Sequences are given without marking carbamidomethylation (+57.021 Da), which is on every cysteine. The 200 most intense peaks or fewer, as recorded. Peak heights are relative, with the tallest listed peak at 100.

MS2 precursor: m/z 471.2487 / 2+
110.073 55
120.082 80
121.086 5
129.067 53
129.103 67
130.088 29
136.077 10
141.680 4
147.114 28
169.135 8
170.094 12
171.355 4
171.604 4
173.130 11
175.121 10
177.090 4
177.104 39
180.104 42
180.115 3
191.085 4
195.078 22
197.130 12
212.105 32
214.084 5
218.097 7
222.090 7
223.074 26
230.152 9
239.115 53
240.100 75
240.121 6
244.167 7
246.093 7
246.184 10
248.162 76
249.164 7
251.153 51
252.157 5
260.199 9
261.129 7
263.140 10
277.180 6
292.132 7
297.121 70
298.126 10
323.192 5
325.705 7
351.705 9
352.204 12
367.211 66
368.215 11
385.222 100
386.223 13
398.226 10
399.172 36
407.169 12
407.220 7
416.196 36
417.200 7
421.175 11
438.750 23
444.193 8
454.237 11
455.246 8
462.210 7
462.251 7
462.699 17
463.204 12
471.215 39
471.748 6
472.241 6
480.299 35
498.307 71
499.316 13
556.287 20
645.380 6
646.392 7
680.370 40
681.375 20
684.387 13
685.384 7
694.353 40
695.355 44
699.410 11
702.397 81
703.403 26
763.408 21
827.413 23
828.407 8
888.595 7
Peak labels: {"147.114": "y1 +K", "248.162": "y2 +T", "385.222": "y3 +H", "498.307": "y4 +I", "645.380": "y5 +F", "323.192": "y5++", "702.397": "y6 +G", "351.705": "y6++", "240.100": "b2 +(pyro)-QQ", "297.121": "b3 +G", "444.193": "b4 +F", "129.103": "y1-H2O", "130.088": "y1-NH3", "230.152": "y2-H2O", "367.211": "y3-H2O", "480.299": "y4-H2O", "684.387": "y6-H2O", "407.220": "y7-NH3++", "222.090": "b2-H2O", "223.074": "b2-NH3", "212.105": "a2", "416.196": "a4", "462.251": "parent-H2O++", "239.115": "internal HT", "251.153": "internal IH", "352.204": "internal IHT", "455.246": "internal GFIH", "110.073": "immonium H", "120.082": "immonium F", "121.086": "immonium F M+1", "240.121": "internal HT M+1", "249.164": "y2 M+1", "252.157": "internal IH M+1", "298.126": "b3 M+1", "368.215": "y3-H2O M+1", "386.223": "y3 M+1", "417.200": "a4 M+1", "685.384": "y6-H2O M+1", "703.403": "y6 M+1"}
Top hit: (pyro)-QQGFIHTK (0.99)
Chemical formula: C43H64N12O12; Mass error: +6.6 ppm; Share of listed intensity explained: 61%; Organism: Homo sapiens; Measured neutral mass: 940.483 Da; Stretches of unproven order: Q1-Q2

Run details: The specimen is from Homo sapiens. Peptides were fragmented with HCD.